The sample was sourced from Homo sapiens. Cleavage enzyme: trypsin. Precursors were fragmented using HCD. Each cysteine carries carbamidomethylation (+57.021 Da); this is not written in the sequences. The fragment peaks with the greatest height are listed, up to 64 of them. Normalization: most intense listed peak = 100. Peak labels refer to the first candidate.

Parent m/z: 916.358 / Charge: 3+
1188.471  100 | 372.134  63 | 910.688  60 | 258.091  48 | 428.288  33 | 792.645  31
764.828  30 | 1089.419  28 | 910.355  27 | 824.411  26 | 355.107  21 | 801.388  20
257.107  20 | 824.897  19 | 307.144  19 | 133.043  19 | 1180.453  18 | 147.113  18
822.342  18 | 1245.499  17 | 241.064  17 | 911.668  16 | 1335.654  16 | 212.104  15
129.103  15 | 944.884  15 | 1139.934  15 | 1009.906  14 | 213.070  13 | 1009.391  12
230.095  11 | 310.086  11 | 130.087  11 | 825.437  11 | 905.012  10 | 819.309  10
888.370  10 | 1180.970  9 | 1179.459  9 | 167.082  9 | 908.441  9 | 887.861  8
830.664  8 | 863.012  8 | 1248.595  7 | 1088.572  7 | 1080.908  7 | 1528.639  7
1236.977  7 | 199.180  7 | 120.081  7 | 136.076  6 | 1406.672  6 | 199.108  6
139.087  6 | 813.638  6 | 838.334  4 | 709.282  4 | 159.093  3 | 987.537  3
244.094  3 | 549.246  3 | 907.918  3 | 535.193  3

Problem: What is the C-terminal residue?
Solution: Lysine, K.

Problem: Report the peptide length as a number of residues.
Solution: 21 residues.

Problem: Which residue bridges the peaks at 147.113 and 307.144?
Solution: Gap of 160.031 observed, consistent with residue mass 160.031 for cysteine (C) with carbamidomethylation.

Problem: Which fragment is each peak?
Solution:
m/z 120.081: Imm-F
m/z 129.103: y1-H2O
m/z 130.087: y1-NH3
m/z 133.043: a1
m/z 147.113: y1
m/z 159.093: Imm-W
m/z 199.108: int PT
m/z 212.104: int PN
m/z 230.095: a2
m/z 244.094: int EN
m/z 258.091: b2
m/z 307.144: y2
m/z 355.107: b3-NH3
m/z 372.134: b3
m/z 549.246: y4
m/z 709.282: y5
m/z 764.828: y11++
m/z 792.645: y18+++
m/z 822.342: y12++
m/z 830.664: y19+++
m/z 863.012: y20+++
m/z 887.861: y13++
m/z 888.370: y13++ isotope
m/z 910.355: precursor-H2O+++
m/z 910.688: precursor-NH3+++
m/z 944.884: y14++
m/z 1009.391: y15++
m/z 1080.908: y16-NH3++
m/z 1089.419: y16++
m/z 1139.934: y17++
m/z 1179.459: y18-H2O++
m/z 1188.471: y18++
m/z 1236.977: y19-NH3++
m/z 1245.499: y19++
m/z 1528.639: y11

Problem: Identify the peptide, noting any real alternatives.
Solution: CPNPTCENMN[Deamidated]FSWRNECNQCK (98%)